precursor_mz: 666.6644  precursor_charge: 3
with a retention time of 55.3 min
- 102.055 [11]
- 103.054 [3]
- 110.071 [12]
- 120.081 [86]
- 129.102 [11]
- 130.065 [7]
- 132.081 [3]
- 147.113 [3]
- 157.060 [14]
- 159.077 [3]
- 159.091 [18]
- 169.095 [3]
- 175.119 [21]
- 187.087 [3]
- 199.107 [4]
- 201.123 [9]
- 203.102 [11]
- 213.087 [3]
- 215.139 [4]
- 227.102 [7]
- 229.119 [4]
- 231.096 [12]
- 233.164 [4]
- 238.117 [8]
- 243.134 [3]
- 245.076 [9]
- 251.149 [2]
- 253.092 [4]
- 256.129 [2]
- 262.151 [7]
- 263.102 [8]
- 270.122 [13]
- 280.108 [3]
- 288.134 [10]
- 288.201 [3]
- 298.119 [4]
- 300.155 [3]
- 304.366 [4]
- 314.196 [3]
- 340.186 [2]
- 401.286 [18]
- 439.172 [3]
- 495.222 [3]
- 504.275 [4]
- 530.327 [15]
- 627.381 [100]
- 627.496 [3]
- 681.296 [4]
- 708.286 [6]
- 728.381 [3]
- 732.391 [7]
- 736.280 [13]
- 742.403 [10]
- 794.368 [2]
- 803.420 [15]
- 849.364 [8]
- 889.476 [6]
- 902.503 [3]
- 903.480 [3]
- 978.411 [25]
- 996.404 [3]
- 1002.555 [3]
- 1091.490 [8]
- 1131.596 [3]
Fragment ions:
175.119	y1 +R
288.201	y2 +I
401.286	y3 +L
530.327	y4 +E
627.381	y5 +P
314.196	y5^2
742.403	y6 +D
889.476	y7 +F
1002.555	y8 +L
1131.596	y9 +E
996.404	b7
298.119	b2-H2O
736.280	b5-H2O
849.364	b6-H2O
978.411	b7-H2O
1091.490	b8-H2O
102.055	a1
288.134	a2
199.107	int PE-CO
213.087	int DP
215.139	int LE-CO
227.102	int PE
243.134	int LE
251.149	int HL
253.092	int DH
263.102	int FD
340.186	int PEL
439.172	int WDH
110.071	imm H
120.081	imm F
159.091	imm W
Putative IDs:
- EWWDHLELFDPELIR (confident, 99%)
Elemental formula: C95H132N22O26
Calculated monoisotopic mass: 1996.9683 Da
Error: +1.5 ppm
Explained intensity: 68%
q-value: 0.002
From protein: Glycosyltransferase 2-like domain-containing protein (PCOR1329_LOCUS56444, A0ABN9VBD1)

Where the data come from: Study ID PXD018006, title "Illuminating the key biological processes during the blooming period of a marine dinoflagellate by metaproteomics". Sample species: Prorocentrum donghaiense. Recorded for this sample: material: cells (field phytoplankton); setting: coastal sea, dinoflagellate bloom area; extract: tryptic peptides, high-pH reversed-phase fraction. Protease for the digest: trypsin. Note that the data were acquired on Q Exactive HF with HCD fragmentation.